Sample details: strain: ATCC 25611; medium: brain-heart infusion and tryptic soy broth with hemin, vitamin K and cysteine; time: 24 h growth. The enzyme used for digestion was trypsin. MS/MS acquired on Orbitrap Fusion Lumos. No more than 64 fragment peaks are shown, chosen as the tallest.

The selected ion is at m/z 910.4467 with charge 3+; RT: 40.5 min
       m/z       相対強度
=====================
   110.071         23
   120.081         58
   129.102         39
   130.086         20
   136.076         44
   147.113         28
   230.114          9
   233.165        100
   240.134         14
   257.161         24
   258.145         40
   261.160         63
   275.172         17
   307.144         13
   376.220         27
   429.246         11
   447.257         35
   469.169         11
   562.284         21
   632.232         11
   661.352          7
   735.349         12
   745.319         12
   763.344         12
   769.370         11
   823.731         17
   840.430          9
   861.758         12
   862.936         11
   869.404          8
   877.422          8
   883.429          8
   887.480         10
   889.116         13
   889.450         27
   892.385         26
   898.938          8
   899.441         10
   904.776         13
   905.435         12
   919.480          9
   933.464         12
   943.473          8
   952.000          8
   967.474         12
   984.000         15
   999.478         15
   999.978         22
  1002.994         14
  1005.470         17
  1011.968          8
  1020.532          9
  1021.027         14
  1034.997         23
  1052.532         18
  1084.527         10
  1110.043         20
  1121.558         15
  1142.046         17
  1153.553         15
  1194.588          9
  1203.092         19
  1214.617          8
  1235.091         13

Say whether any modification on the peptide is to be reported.
Yes, list oxidation on M13.

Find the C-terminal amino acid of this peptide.
K = lysine.

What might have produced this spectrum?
{"FLYSDHEIFLREM[Oxidation]VSNAVDATQK": 0.99}

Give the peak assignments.
233.165 (a2) | 261.160 (b2) | 120.081 (immonium F) | 136.076 (immonium Y) | 258.145 (y2-NH3) | 129.102 (y1-H2O) | 447.257 (y4) | 147.113 (y1) | 376.220 (y3) | 889.450 (parent-CH4SO(3+) M+1) | 892.385 (b7) | 257.161 (y2-H2O) | 1034.997 (b17(2+)) | 110.071 (immonium H) | 999.978 (b16(2+) M+1) | 562.284 (y5) | 130.086 (y1-NH3) | 1110.043 (y19(2+)) | 1203.092 (y21-CH4SO(2+)) | 1052.532 (y18(2+)) | 275.172 (y2) | 1005.470 (b8) | 1142.046 (b19(2+)) | 823.731 (y21(3+)) | 984.000 (y17(2+)) | 999.478 (b16(2+)) | 1121.558 (y20-CH4SO(2+)) | 1153.553 (y20(2+)) | 1021.027 (y18-CH4SO(2+) M+1) | 889.116 (parent-CH4SO(3+)) | 1235.091 (y21(2+)) | 904.776 (parent-NH3(3+)) | 735.349 (a6) | 933.464 (y9) | 763.344 (b6) | 769.370 (y20(3+)) | 429.246 (y4-H2O) | 469.169 (SDHE internal) | 862.936 (y15(2+)) | 1084.527 (b18(2+)) | 899.441 (b14(2+) M+1) | 887.480 (y16-CH4SO(2+)) | 1020.532 (y18-CH4SO(2+)) | 919.480 (y16(2+)) | 230.114 (TQ internal) | 952.000 (y17-CH4SO(2+)) | 898.938 (b14(2+)) | 661.352 (y6)